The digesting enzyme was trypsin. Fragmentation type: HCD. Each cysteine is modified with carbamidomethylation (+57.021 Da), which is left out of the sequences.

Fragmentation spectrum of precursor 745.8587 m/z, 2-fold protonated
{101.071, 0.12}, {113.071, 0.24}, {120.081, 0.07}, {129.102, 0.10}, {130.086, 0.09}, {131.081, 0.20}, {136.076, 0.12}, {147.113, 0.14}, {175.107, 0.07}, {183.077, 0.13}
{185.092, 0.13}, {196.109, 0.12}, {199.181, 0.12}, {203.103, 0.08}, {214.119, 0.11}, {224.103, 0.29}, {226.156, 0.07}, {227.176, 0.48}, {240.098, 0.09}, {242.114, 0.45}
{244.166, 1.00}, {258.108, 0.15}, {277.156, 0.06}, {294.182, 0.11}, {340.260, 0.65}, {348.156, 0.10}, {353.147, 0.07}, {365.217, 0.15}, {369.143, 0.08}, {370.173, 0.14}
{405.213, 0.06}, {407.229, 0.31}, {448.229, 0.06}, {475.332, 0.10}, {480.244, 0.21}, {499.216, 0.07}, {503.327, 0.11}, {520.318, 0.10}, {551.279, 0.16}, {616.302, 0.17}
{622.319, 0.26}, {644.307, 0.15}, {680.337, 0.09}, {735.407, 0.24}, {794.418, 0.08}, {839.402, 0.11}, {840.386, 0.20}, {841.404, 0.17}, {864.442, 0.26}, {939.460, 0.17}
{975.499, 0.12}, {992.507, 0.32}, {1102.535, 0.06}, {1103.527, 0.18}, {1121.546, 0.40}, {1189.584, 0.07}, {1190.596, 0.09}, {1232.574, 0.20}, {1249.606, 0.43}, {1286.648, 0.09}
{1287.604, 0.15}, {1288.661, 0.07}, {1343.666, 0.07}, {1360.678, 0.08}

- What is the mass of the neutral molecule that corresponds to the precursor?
  First m/z − 1.00728, then × 2: 1489.703 Da.

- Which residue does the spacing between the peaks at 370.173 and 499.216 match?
  The spacing of 129.043 matches glutamate (E), whose residue mass is 129.043.

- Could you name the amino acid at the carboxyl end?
  K, that is, lysine.

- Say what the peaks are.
  101.071 imm(Q), 120.081 imm(F), 129.102 y1-H2O+, 130.086 y1-NH3+, 147.113 y1+, 214.119 a2+, 224.103 b2-H2O+, 240.098 internal QE-H2O, 242.114 b2+, 258.108 internal QE, 277.156 y2-NH3+, 294.182 y2+, 353.147 b3-NH3+, 365.217 y3+, 370.173 b3+, 480.244 y4+, 499.216 b4+, 551.279 y5+, 616.302 y11-H2O++, 622.319 y6+, 680.337 y12-H2O++, 735.407 y7+, 864.442 y8+, 992.507 y9+, 1103.527 y10-H2O+, 1121.546 y10+, 1232.574 y11-NH3+, 1249.606 y11+

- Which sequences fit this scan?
  (ac)-AQQEQELAADAFK [almost certain]

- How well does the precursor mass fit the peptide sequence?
  Computed m/z 745.8597, giving -1.4 ppm error.